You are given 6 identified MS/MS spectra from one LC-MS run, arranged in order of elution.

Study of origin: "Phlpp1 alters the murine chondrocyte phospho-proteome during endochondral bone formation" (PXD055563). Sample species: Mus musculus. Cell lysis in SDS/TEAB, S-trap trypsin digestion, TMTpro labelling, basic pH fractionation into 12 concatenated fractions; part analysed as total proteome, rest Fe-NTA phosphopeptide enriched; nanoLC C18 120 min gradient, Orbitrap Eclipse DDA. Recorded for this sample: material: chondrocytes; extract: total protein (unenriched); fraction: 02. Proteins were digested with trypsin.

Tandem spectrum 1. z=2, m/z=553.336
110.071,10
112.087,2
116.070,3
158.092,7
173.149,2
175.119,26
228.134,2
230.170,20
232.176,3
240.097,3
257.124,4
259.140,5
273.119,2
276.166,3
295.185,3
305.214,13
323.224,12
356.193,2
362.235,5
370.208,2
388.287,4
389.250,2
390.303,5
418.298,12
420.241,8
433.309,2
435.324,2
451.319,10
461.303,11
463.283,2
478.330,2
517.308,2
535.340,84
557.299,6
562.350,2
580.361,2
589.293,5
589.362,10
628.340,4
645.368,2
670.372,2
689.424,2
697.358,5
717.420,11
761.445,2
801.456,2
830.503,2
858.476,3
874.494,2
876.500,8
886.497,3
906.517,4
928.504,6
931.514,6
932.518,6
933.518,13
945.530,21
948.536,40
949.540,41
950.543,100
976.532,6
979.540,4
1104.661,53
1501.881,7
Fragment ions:
immonium R-NH3	112.087
y1-NH3	158.092
y1	175.119
y2-NH3	259.140
y2	276.166
whole tag	305.214
b1	362.235
y3	389.250
a2	433.309
b2	461.303
y4	517.308
b3	589.362
y5-NH3	628.340
y5	645.368
a4	689.424
b4	717.420
b5	830.503
Proposed peptides:
1. (+304.21)-GVQQLTR (probable, 90%)
Source protein: SCY1-like protein 2 (Scyl2, Q8CFE4)

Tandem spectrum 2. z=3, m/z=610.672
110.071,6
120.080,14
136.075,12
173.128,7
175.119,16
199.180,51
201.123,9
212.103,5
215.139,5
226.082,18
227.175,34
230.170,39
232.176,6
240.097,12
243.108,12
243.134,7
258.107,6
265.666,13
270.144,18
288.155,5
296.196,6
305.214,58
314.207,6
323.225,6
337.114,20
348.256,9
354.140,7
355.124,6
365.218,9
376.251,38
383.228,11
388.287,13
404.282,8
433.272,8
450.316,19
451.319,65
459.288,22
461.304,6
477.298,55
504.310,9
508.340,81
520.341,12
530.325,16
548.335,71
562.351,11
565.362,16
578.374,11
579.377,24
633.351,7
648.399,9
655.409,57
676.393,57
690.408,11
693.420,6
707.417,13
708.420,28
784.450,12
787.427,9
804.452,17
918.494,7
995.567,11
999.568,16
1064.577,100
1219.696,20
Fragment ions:
immonium F	120.080
int QE-H2O	240.097
int QN	243.108
int QE	258.107
whole tag	305.214
a1	348.256
b1	376.251
y1	451.319
b2-H2O	459.288
b2	477.298
y2	508.340
a3	520.341
b3-H2O	530.325
b3	548.335
a4	648.399
y3	655.409
b4	676.393
y4	784.450
b5-NH3	787.427
b5	804.452
b6	918.494
Proposed peptides:
1. (+304.21)-ATAQQNQEFGK(+304.21) (secure, 99%)
Source protein: 182 kDa tankyrase-1-binding protein (Tnks1bp1, P58871)

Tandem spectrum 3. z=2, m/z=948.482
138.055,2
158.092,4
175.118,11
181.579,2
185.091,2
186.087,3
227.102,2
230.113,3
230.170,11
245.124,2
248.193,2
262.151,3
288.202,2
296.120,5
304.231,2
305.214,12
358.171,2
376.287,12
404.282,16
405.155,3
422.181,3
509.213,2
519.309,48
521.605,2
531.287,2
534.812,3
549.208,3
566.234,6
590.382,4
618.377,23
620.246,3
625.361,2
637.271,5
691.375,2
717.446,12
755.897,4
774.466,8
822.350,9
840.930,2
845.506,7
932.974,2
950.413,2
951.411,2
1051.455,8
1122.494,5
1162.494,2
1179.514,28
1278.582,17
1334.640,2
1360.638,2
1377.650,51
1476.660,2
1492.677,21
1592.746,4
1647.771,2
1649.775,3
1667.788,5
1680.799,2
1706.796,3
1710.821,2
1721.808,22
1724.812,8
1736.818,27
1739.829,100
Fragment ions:
y1-NH3	158.092
y1	175.118
int QG	186.087
int TQ	230.113
y2-NH3	245.124
y2	262.151
whole tag	305.214
int GATQ	358.171
a1	376.287
b1	404.282
y3-NH3	405.155
y3	422.181
y4	509.213
b2	519.309
y5-NH3	549.208
y5	566.234
a3	590.382
b3	618.377
y6-NH3	620.246
y6	637.271
b4	717.446
b5	774.466
y8	822.350
b6	845.506
y9	950.413
y9+i	951.411
y10	1051.455
y11	1122.494
y12-NH3	1162.494
y12	1179.514
y13	1278.582
y14	1377.650
y15	1492.677
Proposed peptides:
1. (+304.21)-VDVVGATQGQAGSC(+57.02)SR (secure, 99%)
Source protein: Eukaryotic translation initiation factor 4B (Eif4b, Q8BGD9)

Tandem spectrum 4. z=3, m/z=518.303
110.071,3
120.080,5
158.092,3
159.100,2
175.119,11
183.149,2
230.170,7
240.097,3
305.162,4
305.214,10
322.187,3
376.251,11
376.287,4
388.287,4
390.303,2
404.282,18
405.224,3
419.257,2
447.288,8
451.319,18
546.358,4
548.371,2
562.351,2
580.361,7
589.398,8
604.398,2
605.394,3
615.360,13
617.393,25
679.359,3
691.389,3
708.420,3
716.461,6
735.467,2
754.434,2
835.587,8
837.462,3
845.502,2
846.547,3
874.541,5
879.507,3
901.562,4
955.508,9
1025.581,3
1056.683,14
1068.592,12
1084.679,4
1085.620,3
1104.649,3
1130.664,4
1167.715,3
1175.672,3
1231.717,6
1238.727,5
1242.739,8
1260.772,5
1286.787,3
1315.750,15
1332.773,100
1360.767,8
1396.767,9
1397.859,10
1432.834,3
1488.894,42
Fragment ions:
immonium F	120.080
y1-NH3	158.092
y1	175.119
y2-NH3	305.162
whole tag	305.214
y2	322.187
a1	376.287
b1	404.282
y3-CH4SO	405.224
b3	604.398
y5-CH4SO	615.360
y5	679.359
a5	846.547
b5	874.541
a7	1056.683
b7	1084.679
y9-CH4SO	1085.620
b8-CH4SO	1167.715
b8	1231.717
b9-H2O	1360.767
Proposed peptides:
1. (+304.21)-VLSNRPIM(+15.99)FR (probable, 90%)
Source protein: Ras GTPase-activating protein-binding protein 1 (G3bp1, P97855)

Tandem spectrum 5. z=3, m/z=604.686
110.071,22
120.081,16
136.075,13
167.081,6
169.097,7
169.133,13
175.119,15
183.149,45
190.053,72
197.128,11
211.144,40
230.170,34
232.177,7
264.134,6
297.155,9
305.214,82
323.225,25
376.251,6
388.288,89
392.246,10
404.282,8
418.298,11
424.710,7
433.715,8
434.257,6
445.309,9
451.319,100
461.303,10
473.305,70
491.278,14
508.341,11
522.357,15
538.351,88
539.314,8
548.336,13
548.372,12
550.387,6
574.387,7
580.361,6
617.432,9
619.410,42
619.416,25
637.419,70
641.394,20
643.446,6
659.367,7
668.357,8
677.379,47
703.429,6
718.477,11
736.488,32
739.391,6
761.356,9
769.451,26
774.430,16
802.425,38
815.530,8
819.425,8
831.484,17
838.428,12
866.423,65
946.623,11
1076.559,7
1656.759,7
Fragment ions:
b1	190.053
whole tag	305.214
b4-H2O^2	424.710
b4^2	433.715
y1	451.319
y2	538.351
y3-H2O	619.410
y3	637.419
int K(+304.21)PL	643.446
int EDK(+304.21)-H2O	659.367
int EDK(+304.21)	677.379
y4-H2O	718.477
y4	736.488
int EDK(+304.21)P	774.430
b4-CH4SO	802.425
a4	838.428
b4	866.423
y6	946.623
b6	1076.559
Proposed peptides:
1. (+42.01)-M(+15.99)EDK(+304.21)PLVVSK(+304.21) (secure, 99%)

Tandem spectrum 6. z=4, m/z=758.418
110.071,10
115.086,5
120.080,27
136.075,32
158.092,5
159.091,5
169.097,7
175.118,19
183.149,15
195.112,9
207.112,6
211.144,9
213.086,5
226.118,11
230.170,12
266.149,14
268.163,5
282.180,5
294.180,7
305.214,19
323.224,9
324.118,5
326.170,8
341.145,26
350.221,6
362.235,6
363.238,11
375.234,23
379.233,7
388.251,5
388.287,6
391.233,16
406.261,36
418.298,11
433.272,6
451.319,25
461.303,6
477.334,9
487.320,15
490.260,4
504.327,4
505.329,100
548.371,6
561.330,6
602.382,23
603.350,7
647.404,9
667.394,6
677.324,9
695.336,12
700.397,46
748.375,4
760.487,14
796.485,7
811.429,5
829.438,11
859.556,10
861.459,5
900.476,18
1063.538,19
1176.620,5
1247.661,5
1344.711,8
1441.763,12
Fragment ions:
immonium Y	136.075
y1-NH3	158.092
int PA	169.097
y1	175.118
int PL-CO	183.149
int PP	195.112
int PL	211.144
int DP	213.086
int PQ	226.118
int PPA	266.149
int PLG	268.163
int PAL	282.180
int VPP	294.180
whole tag	305.214
int DPL	326.170
int PQD	341.145
y3	375.234
int PPAL	379.233
int VPPP	391.233
b1	406.261
a2	477.334
b2-H2O	487.320
y4	490.260
b2	505.329
b3	602.382
y5	603.350
y6	700.397
b5	796.485
y7-H2O	811.429
y7	829.438
y8	900.476
y9	1063.538
y10	1176.620
y11	1247.661
y12	1344.711
y13	1441.763
Proposed peptides:
1. (+304.21)-TVPPPVPQDPLGSPPALYAEPLDSLR (secure, 99%)
Source protein: Docking protein 1 (Dok1, P97465)